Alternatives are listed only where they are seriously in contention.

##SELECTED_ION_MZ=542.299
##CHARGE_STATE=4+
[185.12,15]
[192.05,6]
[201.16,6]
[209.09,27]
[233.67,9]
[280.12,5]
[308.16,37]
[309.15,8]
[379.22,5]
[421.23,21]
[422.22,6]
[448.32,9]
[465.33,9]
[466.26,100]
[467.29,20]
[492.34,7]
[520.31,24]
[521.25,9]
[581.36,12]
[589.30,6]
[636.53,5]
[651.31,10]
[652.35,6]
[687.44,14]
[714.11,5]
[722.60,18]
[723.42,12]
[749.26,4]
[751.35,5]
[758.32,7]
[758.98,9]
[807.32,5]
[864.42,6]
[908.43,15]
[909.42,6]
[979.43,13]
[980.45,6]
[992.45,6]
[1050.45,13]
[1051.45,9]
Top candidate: AHVIVMAATNR(+10.01)PNSIDPALR(+10.01) - high
Mods: a heavy SILAC label on R11 and a heavy SILAC label on R20
From protein: Transitional endoplasmic reticulum ATPase (VCP, P55072)
Neutral mass: 2165.167 Da
Order taken from the database: A1-H2, T9-R11, N13-I15, P17-L19
Peak annotations:
466.26 y4
308.16 b3
209.09 b2
520.31 b5
421.23 b4
467.29 y4 isotope
185.12 y1
687.44 y12^2
979.43 y18^2
581.36 y5
651.31 b6
521.25 b5 isotope
233.67 y4^2
448.32 y4-H2O or y8^2
758.32 y14^2
492.34 a5
864.42 y16-H2O^2
992.45 y9
422.22 b4 isotope
636.53 b12^2

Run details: The sample was sourced from Homo sapiens. Instrument for these spectra: Orbitrap Fusion. Low-resolution MS/MS; allow 0.5 m/z on fragment masses.